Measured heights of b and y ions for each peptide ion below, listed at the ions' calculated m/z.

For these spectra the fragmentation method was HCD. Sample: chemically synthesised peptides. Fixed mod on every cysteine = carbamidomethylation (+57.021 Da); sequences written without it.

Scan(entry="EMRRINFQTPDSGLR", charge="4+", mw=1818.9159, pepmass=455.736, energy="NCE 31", peak_mz=[175.119, 216.632, 287.150, 288.203, 322.672, 345.224, 373.196, 392.870, 400.713, 432.257, 463.563, 474.248, 538.277, 547.283, 549.275, 564.298, 588.801, 644.336, 694.841], intensity=[30.9, 5.1, 1.6, 10.5, 34.7, 30.7, 1.1, 1.4, 22.1, 100.0, 0.7, 38.9, 90.4, 56.2, 4.2, 5.5, 87.8, 47.1, 11.4], label=["y1", "y4^2", "b4^2", "y2", "y6^2", "y3", "y7^2", "b9^3", "b6^2", "y4", "b11^3", "b7^2", "b8^2", "y5", "b14^3", "y14^3", "b9^2", "y6", "b11^2"])

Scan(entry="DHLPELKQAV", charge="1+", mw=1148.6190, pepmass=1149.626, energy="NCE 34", peak_mz=[118.086, 253.093, 317.182, 366.177, 445.277, 463.230, 558.361, 592.273, 705.357, 784.456, 833.452, 897.540, 961.510, 1032.547, 1034.599], intensity=[1.2, 81.9, 3.1, 100.0, 22.7, 2.3, 12.6, 31.2, 24.6, 56.8, 13.4, 10.9, 11.1, 14.8, 9.5], label=["y1", "b2", "y3", "b3", "y4", "b4", "y5", "b5", "b6", "y7", "b7", "y8", "b8", "b9", "y9"])

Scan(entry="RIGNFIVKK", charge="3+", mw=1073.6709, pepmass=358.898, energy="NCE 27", peak_mz=[147.113, 187.642, 244.184, 270.192, 275.208, 294.666, 317.718, 327.214, 374.276, 441.257, 487.360, 588.325, 634.429, 701.409, 800.478], intensity=[14.8, 2.3, 4.6, 12.7, 24.8, 1.6, 6.4, 17.8, 66.4, 100.0, 30.5, 81.2, 6.2, 4.4, 2.2], label=["y1", "y3^2", "y4^2", "b2", "y2", "b5^2", "y5^2", "b3", "y3", "b4", "y4", "b5", "y5", "b6", "b7"])

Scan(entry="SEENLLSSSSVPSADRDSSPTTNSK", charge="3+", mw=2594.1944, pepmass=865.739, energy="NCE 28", peak_mz=[147.113, 217.082, 234.145, 346.124, 348.188, 449.235, 460.167, 573.251, 647.336, 686.336, 731.842, 773.368, 781.376, 821.400, 824.892, 860.400, 868.408, 911.924, 947.432, 955.440, 1011.982, 1068.524, 1125.546, 1190.067, 1462.677], intensity=[3.2, 14.7, 2.4, 7.4, 3.7, 2.3, 12.4, 26.8, 5.5, 6.5, 38.0, 5.5, 6.8, 3.0, 12.1, 12.2, 22.8, 28.7, 6.5, 100.0, 73.5, 13.5, 8.6, 6.9, 13.5], label=["y1", "b2", "y2", "b3", "y3", "y4", "b4", "b5", "y6", "b6", "y14^2", "b7", "y15^2", "y8", "y16^2", "b8", "y17^2", "y18^2", "b9", "y19^2", "y20^2", "y21^2", "y22^2", "y23^2", "y14"])

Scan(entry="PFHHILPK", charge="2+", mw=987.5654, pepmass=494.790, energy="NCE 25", peak_mz=[147.113, 244.166, 245.128, 260.127, 357.250, 372.729, 382.187, 421.737, 446.264, 470.334, 519.246, 607.393, 632.330, 744.452, 745.414, 891.520], intensity=[15.7, 100.0, 14.8, 1.6, 17.7, 43.5, 13.3, 7.3, 21.4, 6.0, 11.7, 19.9, 22.3, 31.5, 63.9, 5.3], label=["y1", "y2", "b2", "b4^2", "y3", "y6^2", "b3", "b7^2", "y7^2", "y4", "b4", "y5", "b5", "y6", "b6", "y7"])

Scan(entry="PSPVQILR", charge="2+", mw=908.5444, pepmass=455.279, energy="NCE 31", peak_mz=[175.119, 185.092, 265.176, 282.145, 288.203, 314.711, 363.237, 381.213, 401.287, 406.753, 509.272, 529.346, 622.356, 628.414, 725.467, 812.499], intensity=[7.1, 38.7, 0.5, 0.6, 3.0, 1.9, 100.0, 1.5, 9.7, 15.1, 0.7, 42.1, 0.7, 19.8, 98.9, 30.0], label=["y1", "b2", "y4^2", "b3", "y2", "y5^2", "y6^2", "b4", "y3", "y7^2", "b5", "y4", "b6", "y5", "y6", "y7"])

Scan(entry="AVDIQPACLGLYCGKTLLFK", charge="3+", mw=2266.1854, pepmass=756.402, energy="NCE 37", peak_mz=[147.113, 171.113, 286.140, 294.181, 399.224, 407.265, 483.776, 520.349, 565.307, 621.397, 650.360, 695.372, 706.902, 749.492, 786.917, 806.513, 822.436, 870.962, 966.544, 1129.607, 1242.692, 1299.713, 1412.797, 1572.828, 1643.865, 1740.918], intensity=[12.2, 42.2, 100.0, 25.5, 7.8, 9.1, 1.0, 5.0, 2.4, 8.5, 3.8, 1.5, 2.1, 2.4, 4.3, 9.9, 3.1, 9.5, 14.0, 17.9, 4.3, 22.1, 7.1, 2.2, 1.8, 3.2], label=["y1", "b2", "b3", "y2", "b4", "y3", "y8^2", "y4", "y9^2", "y5", "y11^2", "b7", "y12^2", "y6", "y13^2", "y7", "y14^2", "y15^2", "y8", "y9", "y10", "y11", "y12", "y13", "y14", "y15"])

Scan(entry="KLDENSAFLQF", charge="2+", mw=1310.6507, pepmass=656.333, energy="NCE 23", peak_mz=[166.086, 242.186, 294.145, 357.213, 379.688, 407.229, 453.222, 486.256, 509.764, 554.297, 573.793, 600.299, 625.334, 687.331, 712.366, 758.368, 826.409, 905.436, 1018.520, 1146.579], intensity=[16.8, 0.9, 35.5, 1.5, 2.6, 10.5, 17.3, 1.9, 33.1, 4.9, 20.4, 2.5, 1.0, 3.5, 0.6, 30.8, 0.7, 100.0, 75.0, 19.7], label=["y1", "b2", "y2", "b3", "b7^2", "y3", "b8^2", "b4", "b9^2", "y4", "b10^2", "b5", "y5", "b6", "y6", "b7", "y7", "b8", "b9", "b10"])

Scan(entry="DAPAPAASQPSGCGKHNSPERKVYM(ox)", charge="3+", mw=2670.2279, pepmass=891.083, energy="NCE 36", peak_mz=[166.053, 187.071, 284.124, 329.117, 355.161, 452.214, 523.251, 556.280, 594.288, 638.809, 712.381, 809.379, 811.382, 839.893, 883.409, 931.935, 938.476, 995.965, 1025.508, 1039.481, 1074.999, 1110.518, 1139.551, 1159.044, 1194.563, 1276.610], intensity=[3.9, 11.9, 75.0, 5.2, 21.3, 2.4, 2.5, 2.8, 3.4, 7.8, 7.0, 2.8, 4.6, 3.1, 6.0, 100.0, 9.0, 7.0, 6.4, 30.6, 19.6, 13.6, 5.1, 52.8, 7.5, 6.5], label=["y1", "b2", "b3", "y2", "b4", "b5", "b6", "y4", "b7", "y10^2", "y5", "b9", "y13^2", "y14^2", "y15^2", "y16^2", "y7", "y17^2", "y8", "y18^2", "y19^2", "y20^2", "y9", "y21^2", "y22^2", "y10"])

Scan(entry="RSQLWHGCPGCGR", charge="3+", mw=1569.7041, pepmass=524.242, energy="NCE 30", peak_mz=[175.119, 273.626, 372.199, 404.714, 433.225, 449.193, 450.682, 485.283, 513.240, 546.245, 664.293, 670.293, 671.362, 706.276, 707.809, 763.297, 808.421, 865.443, 900.356, 1025.473], intensity=[4.2, 15.8, 4.2, 37.3, 38.3, 9.3, 33.1, 29.5, 51.4, 100.0, 5.1, 2.5, 61.4, 23.5, 6.0, 96.3, 7.8, 2.5, 17.4, 2.7], label=["y1", "y5^2", "b3", "b6^2", "b7^2", "y4", "y8^2", "b4", "b8^2", "y5", "y11^2", "b11^2", "b5", "y6", "y12^2", "y7", "b6", "b7", "y8", "b8"])

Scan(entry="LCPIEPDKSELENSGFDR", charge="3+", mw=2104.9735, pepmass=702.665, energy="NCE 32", peak_mz=[175.119, 274.122, 290.146, 371.175, 437.214, 484.259, 494.236, 581.268, 585.279, 613.301, 641.307, 641.821, 695.311, 698.821, 747.347, 763.364, 811.868, 824.353, 868.410, 908.925, 916.937, 937.437, 996.952, 1066.480, 1153.512, 1169.551, 1281.607, 1396.634, 1493.687, 1622.729, 1735.813], intensity=[24.0, 60.7, 3.5, 5.2, 3.5, 1.3, 13.9, 17.2, 0.8, 1.1, 13.2, 8.5, 28.4, 5.8, 80.1, 1.1, 23.7, 25.0, 11.3, 6.9, 100.0, 20.4, 1.1, 14.0, 33.8, 0.9, 9.4, 4.4, 35.5, 3.7, 0.9], label=["y1", "b2", "y2", "b3", "y3", "b4", "y4", "y5", "b10^2", "b5", "y11^2", "b11^2", "y6", "y12^2", "y13^2", "b13^2", "y14^2", "y7", "y15^2", "b16^2", "y16^2", "y8", "y17^2", "y9", "y10", "b10", "y11", "y12", "y13", "y14", "y15"])